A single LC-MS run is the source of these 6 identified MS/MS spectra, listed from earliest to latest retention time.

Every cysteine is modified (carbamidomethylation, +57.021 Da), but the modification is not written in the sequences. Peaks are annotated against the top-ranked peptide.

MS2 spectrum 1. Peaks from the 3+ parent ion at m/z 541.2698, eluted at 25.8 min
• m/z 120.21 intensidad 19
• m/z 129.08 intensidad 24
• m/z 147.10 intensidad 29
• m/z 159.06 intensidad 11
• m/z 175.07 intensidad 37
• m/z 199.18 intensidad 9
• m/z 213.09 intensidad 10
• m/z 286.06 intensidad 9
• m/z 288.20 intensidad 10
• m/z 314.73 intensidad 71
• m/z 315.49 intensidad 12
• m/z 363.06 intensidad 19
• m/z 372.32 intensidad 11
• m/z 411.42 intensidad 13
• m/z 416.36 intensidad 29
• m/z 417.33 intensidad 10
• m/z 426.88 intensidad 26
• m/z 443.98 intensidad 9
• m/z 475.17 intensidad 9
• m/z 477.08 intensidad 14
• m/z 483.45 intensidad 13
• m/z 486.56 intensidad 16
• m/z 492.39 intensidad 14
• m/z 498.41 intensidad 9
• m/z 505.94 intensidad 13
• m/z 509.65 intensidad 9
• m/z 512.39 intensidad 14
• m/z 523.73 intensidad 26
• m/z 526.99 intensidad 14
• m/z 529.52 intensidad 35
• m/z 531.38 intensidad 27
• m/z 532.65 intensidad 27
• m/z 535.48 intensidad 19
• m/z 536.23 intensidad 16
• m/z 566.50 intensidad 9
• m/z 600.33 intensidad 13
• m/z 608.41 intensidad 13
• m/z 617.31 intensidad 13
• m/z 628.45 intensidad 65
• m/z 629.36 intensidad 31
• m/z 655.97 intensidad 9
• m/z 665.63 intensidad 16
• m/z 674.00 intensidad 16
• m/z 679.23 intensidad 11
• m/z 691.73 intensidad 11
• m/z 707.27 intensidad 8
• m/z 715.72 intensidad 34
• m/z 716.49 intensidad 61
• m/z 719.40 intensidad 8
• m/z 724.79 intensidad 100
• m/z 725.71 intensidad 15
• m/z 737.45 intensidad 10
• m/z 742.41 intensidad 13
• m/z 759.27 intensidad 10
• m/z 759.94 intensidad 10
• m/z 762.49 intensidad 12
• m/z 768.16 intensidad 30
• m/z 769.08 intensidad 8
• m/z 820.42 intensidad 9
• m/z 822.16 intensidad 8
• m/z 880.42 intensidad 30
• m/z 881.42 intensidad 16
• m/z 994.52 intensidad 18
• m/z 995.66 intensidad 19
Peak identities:
  120.21 imm F
  147.10 a2
  175.07 b2 or y1
  288.20 y2
  314.73 y5++
  416.36 y3
  417.33 y3 13C
  483.45 y12+++ or b13+++
  529.52 y9-H2O++
  531.38 y4
  535.48 parent-H2O+++
  628.45 y5
  629.36 y5 13C
  674.00 y11++
  724.79 y12++ or b13++
  742.41 y6
  768.16 y13++
  880.42 b8
  881.42 b8 13C
  994.52 b9
ID: SSTDREGFNPDKLR
Conf.: near certain, 99%

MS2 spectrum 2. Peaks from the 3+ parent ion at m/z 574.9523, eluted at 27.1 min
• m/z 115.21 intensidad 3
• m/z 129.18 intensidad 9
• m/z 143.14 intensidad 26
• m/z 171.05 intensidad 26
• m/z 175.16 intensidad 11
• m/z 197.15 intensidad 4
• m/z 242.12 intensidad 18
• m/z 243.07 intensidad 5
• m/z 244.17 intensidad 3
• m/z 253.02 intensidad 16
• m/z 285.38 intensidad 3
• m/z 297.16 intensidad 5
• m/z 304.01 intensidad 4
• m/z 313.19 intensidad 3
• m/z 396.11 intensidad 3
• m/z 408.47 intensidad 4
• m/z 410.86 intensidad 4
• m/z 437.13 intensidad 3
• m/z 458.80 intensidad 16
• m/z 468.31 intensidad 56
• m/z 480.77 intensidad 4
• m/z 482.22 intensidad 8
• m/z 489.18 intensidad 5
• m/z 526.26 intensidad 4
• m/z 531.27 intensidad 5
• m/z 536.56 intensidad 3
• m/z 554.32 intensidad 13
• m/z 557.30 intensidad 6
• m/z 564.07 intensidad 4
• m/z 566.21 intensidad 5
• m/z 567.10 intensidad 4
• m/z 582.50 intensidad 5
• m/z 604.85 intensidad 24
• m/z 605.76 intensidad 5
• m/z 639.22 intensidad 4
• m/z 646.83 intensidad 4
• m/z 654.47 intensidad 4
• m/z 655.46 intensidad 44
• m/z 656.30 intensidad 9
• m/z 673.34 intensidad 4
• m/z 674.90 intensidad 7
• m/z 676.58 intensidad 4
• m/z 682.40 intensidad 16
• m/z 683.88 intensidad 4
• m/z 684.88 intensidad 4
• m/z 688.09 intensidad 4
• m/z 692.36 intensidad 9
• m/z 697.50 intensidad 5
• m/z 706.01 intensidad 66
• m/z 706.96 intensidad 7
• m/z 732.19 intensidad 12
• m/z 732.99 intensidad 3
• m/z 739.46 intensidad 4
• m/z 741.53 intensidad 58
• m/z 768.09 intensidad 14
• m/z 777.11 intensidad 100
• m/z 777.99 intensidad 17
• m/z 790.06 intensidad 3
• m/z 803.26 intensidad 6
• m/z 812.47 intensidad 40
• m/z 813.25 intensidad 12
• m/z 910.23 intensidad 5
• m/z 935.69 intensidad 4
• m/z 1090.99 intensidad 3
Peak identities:
  143.14 a2
  171.05 b2
  175.16 y1
  242.12 b3
  304.01 y2
  313.19 b4
  396.11 b5-H2O
  458.80 b11++
  468.31 y8++
  531.27 y4
  554.32 y10++
  604.85 y11++
  655.46 y12++
  673.34 b8
  674.90 b14++
  706.01 y13++
  741.53 y14++
  768.09 y15-H2O++
  777.11 y15++
  812.47 y16++
ID: VAAATTTGDAGFERAER
Conf.: near certain, 99%

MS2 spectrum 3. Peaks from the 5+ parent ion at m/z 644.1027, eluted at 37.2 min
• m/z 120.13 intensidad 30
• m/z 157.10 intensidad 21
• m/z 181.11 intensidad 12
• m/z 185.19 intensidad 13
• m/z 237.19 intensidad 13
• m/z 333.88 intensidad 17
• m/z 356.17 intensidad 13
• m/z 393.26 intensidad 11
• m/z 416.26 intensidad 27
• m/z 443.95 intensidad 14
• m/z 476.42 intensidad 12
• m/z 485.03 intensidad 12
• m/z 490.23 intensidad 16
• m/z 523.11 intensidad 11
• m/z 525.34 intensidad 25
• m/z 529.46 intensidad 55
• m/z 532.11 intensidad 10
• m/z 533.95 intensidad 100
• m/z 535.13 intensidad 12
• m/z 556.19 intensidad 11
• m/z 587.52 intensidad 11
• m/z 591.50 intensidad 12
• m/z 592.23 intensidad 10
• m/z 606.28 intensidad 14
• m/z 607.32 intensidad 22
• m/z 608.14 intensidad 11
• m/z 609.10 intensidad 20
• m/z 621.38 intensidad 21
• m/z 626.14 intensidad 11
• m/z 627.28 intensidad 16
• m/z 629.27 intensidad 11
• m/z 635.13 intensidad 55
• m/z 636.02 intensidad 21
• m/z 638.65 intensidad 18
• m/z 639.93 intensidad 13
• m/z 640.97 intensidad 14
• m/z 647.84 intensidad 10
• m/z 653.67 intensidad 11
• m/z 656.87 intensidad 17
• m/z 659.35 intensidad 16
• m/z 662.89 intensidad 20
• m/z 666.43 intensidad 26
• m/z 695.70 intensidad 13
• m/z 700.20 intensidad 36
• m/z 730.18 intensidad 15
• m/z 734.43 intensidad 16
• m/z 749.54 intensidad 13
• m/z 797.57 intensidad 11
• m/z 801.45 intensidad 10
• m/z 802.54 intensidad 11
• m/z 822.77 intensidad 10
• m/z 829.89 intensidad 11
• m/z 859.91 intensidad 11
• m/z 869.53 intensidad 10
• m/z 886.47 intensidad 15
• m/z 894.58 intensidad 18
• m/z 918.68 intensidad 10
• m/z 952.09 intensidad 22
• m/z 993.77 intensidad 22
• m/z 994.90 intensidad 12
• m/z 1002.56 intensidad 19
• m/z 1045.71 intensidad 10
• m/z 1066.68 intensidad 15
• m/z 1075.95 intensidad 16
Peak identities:
  120.13 imm F
  157.10 a2 or y1-H2O
  185.19 b2
  333.88 y6++
  416.26 y4
  529.46 y5
  533.95 y10++
  635.13 y18+++ or b17+++
  666.43 y6
  797.57 y7
  859.91 y16++
  894.58 b16++
  952.09 b17++ or y18++
  1002.56 b18++
  1066.68 y10
  1075.95 b19++
ID: SPVHPNDHCNRGQSSNDTFPTAMHIAVAR
Conf.: very likely, 90%

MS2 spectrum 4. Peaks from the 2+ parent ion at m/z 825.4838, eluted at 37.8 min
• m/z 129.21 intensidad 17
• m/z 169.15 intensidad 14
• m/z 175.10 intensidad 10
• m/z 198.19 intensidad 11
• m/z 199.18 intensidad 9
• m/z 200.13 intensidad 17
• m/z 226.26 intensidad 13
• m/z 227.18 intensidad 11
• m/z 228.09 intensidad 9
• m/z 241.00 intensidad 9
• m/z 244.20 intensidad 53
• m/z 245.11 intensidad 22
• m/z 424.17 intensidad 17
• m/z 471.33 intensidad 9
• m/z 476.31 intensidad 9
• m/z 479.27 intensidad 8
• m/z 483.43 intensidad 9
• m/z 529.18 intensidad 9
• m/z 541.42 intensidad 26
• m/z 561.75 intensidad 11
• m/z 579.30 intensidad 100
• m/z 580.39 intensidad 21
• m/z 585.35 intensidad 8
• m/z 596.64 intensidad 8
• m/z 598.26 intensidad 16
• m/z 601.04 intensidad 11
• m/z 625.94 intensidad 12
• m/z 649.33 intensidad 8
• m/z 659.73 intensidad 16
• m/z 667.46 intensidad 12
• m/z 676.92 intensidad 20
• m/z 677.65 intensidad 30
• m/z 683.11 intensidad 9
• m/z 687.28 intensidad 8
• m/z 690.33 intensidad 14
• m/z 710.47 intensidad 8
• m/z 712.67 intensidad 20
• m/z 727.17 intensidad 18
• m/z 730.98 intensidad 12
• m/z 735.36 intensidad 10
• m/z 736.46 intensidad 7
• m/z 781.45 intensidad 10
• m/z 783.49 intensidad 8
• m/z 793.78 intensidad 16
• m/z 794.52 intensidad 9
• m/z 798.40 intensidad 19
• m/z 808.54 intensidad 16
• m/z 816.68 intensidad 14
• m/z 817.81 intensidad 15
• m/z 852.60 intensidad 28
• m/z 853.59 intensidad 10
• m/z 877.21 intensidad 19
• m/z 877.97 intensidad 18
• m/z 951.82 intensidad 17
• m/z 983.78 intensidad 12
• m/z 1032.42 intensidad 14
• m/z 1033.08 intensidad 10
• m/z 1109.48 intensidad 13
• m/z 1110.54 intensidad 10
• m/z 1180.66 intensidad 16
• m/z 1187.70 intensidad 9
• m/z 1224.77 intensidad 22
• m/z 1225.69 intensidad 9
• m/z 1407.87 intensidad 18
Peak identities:
  129.21 y1-H2O
  226.26 y2-H2O
  244.20 y2
  471.33 y5
  476.31 y10++
  541.42 b5
  625.94 b13++
  649.33 y7-H2O
  667.46 y7
  676.92 y14++
  712.67 y15++
  781.45 b8-NH3
  798.40 b8
  816.68 parent-H2O++
  852.60 y9
  853.59 y9 13C
  1224.77 y13
  1225.69 y13 13C
ID: LIAKDGTVGQPVAGVPK
Conf.: near certain, 99%

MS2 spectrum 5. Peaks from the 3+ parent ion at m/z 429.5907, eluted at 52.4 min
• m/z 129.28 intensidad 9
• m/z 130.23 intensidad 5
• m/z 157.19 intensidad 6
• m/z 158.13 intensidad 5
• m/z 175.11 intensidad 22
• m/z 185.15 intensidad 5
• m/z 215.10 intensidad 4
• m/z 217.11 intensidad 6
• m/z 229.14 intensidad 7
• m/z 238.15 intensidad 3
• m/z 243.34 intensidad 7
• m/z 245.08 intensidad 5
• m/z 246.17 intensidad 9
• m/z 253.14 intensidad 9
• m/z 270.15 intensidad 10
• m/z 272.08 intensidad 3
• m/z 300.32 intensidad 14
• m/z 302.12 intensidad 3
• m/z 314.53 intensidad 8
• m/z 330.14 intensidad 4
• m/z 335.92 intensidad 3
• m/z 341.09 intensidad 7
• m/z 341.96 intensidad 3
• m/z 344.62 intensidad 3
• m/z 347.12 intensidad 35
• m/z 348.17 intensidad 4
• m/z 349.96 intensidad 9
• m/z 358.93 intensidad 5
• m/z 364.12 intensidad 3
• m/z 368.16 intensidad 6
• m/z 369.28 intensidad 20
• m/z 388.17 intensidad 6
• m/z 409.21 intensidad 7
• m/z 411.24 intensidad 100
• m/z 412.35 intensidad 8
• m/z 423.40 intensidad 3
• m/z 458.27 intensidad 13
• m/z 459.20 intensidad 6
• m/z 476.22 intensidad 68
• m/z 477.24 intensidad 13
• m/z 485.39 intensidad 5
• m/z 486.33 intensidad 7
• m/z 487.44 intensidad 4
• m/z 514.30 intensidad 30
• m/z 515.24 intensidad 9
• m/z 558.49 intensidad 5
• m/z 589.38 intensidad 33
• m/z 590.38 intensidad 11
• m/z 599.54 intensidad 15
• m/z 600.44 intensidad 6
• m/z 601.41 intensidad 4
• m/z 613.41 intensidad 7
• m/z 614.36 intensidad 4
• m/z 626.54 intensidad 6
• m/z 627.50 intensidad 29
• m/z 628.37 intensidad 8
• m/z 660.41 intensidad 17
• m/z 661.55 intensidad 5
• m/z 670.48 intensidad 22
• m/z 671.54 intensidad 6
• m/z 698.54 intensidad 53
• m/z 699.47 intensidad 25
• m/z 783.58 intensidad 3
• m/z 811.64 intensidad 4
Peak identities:
  175.11 y1
  229.14 y2-NH3
  246.17 y2
  253.14 b2-NH3
  270.15 b2
  314.53 b5++
  347.12 y3
  349.96 b6++
  458.27 y4-H2O
  476.22 y4
  477.24 y4 13C
  514.30 b4
  515.24 b4 13C
  589.38 y5
  590.38 y5 13C
  627.50 b5
  628.37 b5 13C
  660.41 y6
  661.55 y6 13C
  698.54 b6
  699.47 b6 13C
  811.64 b7
ID: LRPFLAIETAR
Conf.: near certain, 99%

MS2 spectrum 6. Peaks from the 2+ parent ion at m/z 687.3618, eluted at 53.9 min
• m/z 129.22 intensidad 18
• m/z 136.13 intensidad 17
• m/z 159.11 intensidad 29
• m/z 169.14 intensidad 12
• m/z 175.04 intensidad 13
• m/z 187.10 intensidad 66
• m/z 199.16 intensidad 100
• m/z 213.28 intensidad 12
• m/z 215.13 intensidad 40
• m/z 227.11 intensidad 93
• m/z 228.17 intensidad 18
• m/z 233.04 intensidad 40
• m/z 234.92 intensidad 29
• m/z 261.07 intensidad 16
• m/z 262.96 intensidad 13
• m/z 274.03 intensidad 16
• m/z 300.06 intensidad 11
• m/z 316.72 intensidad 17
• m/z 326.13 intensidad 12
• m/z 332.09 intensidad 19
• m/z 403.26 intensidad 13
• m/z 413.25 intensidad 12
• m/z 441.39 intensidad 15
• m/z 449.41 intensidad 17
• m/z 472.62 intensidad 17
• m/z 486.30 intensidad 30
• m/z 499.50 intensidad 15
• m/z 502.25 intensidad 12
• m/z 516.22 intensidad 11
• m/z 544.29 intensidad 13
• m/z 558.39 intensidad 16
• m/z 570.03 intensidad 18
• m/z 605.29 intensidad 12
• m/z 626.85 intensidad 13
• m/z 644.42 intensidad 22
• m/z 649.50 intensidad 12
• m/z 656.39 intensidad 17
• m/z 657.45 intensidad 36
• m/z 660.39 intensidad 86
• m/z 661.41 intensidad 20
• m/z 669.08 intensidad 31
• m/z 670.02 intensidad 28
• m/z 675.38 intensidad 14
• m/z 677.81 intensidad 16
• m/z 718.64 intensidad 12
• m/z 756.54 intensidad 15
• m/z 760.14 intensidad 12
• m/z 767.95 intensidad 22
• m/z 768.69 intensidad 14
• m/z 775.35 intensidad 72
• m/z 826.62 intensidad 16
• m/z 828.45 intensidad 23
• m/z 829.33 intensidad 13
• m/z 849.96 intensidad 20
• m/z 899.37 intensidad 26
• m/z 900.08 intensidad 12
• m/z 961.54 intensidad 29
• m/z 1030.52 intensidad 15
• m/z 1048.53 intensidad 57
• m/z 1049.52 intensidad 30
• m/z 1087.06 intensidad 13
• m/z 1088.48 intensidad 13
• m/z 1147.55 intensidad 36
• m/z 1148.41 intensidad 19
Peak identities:
  159.11 imm W
  175.04 y1
  199.16 a2
  227.11 b2
  326.13 b3
  413.25 b4
  516.22 y5
  660.39 y7
  661.41 y7 13C
  775.35 y8
  961.54 y9
  1030.52 y10-H2O
  1048.53 y10
  1049.52 y10 13C
  1147.55 y11
  1148.41 y11 13C
ID: IIVSWDGSAQAAR
Conf.: near certain, 99%

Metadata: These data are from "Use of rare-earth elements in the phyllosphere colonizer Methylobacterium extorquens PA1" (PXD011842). Source organism: Methylorubrum extorquens PA1. The study examines how rare-earth elements such as La3+ regulate methanol dehydrogenases and other proteins in the phyllosphere bacterium Methylobacterium extorquens PA1. Proteomes of bacteria recovered from Arabidopsis thaliana leaves (in planta) were compared with those of bacteria grown on plates, and La3+-regulated proteins were identified in defined media. Cells lysed in 8 M urea by sonication, reduced with TCEP, alkylated with iodoacetamide, trypsin-digested, C18-desalted; nanoLC on a 50 cm EASY-Spray C18 column, Orbitrap Fusion DDA top-speed with HCD and ion-trap MS2. Recorded for this sample: strain: PA1; material: bacterial cells; setting: in planta (Arabidopsis thaliana phyllosphere). The proteins underwent trypsin digestion. Fragmentation: HCD; instrument: Orbitrap Fusion. MS2 resolution: low (0.5 m/z tolerance).